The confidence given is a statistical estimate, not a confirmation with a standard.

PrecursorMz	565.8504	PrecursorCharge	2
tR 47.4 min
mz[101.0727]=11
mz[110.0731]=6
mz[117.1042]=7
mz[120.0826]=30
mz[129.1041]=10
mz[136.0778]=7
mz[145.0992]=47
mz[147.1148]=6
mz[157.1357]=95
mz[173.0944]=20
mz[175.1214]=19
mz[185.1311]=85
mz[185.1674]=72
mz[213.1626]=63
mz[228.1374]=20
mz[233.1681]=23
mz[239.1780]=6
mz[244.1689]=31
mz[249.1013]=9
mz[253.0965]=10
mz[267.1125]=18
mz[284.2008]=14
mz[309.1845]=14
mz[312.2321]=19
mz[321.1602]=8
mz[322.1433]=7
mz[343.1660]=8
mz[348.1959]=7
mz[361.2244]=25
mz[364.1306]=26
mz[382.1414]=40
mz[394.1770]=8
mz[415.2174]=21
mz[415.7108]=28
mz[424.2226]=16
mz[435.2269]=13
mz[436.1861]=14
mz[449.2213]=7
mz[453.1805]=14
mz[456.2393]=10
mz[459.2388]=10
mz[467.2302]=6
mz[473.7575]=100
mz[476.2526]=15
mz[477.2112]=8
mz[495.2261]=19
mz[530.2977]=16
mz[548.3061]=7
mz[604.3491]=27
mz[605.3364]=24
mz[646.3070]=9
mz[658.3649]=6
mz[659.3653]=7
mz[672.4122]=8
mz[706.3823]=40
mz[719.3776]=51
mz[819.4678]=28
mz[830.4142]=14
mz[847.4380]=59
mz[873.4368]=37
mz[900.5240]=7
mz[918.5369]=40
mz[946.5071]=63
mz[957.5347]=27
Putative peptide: LVVLTGLSGSGK, probability 0.60; LVVITGLSGSGK, probability 0.35
The I/L forms fit the peaks equally well.
Neutral mass: 1129.686 Da
Peak labels for the leading candidate: 129.1041: y1-H2O | 147.1148: y1 | 185.1674: a2 | 213.1626: b2 | 312.2321: b3 | 348.1959: y4 | 435.2269: y5 | 530.2977: y6-H2O | 548.3061: y6 | 605.3364: y7 | 706.3823: y8 | 819.4678: y9 | 900.5240: y10-H2O | 918.5369: y10

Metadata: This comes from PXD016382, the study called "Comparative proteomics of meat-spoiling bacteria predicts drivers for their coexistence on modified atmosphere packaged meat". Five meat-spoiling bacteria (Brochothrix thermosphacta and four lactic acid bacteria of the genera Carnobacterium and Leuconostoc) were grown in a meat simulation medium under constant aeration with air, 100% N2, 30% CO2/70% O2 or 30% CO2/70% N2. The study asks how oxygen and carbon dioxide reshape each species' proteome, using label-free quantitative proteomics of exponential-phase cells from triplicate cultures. Enzyme used for proteolysis: trypsin. Note that the data were acquired on Q Exactive HF-X with HCD fragmentation.